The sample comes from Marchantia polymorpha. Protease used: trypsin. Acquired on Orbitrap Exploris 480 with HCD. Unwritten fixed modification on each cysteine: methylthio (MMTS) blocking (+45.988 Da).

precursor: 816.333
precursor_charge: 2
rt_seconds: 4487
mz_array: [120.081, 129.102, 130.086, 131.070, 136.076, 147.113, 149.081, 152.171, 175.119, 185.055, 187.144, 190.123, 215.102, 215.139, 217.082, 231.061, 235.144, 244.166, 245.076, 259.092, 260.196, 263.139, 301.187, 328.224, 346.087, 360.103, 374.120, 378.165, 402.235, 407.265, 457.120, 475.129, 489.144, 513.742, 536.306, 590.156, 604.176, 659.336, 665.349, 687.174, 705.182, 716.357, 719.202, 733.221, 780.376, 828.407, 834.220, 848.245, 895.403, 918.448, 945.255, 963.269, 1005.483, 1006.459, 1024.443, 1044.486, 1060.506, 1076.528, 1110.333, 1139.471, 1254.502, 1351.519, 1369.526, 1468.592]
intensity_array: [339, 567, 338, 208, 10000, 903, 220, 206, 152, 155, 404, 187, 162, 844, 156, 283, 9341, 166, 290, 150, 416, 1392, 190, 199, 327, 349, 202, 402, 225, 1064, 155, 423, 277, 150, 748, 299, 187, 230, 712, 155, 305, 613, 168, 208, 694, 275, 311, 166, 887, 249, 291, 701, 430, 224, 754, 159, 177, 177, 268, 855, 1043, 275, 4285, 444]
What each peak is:
147.113  y1 +K
260.196  y2 +L
407.265  y3 +F
536.306  y4 +E
665.349  y5 +E
780.376  y6 +D
895.403  y7 +D
1024.443  y8 +E
1139.471  y9 +D
1254.502  y10 +D
1369.526  y11 +D
1468.592  y12 +V
263.139  b2 +YV
378.165  b3 +D
129.102  y1-18
130.086  y1-17
1351.519  y11-18
235.144  a2
215.102  internal VD
217.082  internal DE-28
231.061  internal DD
245.076  internal DE
259.092  internal EE
346.087  internal DDD
360.103  internal DDE
374.120  internal DEE
475.129  internal DDDE
489.144  internal EDDE
120.081  imm(F)
136.076  imm(Y)
Best hit: YVDDDEDDEEFLK [high]
Formula: C70H98N14O31
Monoisotopic mass: 1630.6522 Da
Explained intensity: 81%
Bonds covered: 12 of 12
Precursor neutral mass: 1630.651 Da
Order not fixed by the main ion series: none